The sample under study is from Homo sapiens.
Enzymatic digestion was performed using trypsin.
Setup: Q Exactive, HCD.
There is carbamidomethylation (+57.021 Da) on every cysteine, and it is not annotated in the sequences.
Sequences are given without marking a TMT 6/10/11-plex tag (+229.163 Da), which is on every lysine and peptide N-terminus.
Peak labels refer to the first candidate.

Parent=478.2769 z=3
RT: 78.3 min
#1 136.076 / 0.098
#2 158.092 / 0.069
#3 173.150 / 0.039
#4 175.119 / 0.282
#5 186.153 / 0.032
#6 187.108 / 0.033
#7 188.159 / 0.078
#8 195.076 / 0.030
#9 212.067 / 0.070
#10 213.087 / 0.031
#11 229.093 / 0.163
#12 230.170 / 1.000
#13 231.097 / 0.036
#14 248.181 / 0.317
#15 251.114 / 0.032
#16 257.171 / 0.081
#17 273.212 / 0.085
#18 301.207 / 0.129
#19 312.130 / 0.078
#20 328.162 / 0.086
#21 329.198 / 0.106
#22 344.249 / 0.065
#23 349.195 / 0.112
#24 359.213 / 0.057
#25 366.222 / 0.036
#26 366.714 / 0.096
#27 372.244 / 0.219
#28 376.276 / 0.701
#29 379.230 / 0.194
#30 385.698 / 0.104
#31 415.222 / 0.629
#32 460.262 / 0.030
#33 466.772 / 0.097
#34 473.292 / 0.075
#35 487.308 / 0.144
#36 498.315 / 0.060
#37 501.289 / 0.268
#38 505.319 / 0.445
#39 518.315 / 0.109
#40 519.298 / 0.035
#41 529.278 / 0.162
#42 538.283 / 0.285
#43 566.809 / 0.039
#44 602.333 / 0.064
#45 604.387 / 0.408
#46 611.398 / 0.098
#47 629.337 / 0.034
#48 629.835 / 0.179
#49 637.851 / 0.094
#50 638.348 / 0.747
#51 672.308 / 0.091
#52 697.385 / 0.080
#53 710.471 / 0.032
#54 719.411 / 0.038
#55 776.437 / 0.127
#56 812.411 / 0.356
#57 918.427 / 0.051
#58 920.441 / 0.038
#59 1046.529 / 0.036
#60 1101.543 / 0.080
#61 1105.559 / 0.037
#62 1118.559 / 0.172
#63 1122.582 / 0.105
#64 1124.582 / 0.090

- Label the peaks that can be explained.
  376.276,y_1 +K
505.319,y_2 +E
604.387,y_3 +V
719.411,y_4 +D
776.437,y_5 +G
466.772,y_6^2+ +R
566.809,y_8^2+ +AE
301.207,b_1 +A
372.244,b_2 +A
501.289,b_3 +E
329.198,b_4^2+ +R
415.222,b_6^2+ +GD
529.278,b_8^2+ +VE
487.308,y_2-18
697.385,b_5-17
349.195,b_5-17^2+
812.411,b_6-17
273.212,a_1
344.249,a_2
473.292,a_3
230.170,intact tag

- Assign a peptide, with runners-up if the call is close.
  1. AAERGDVEK 0.99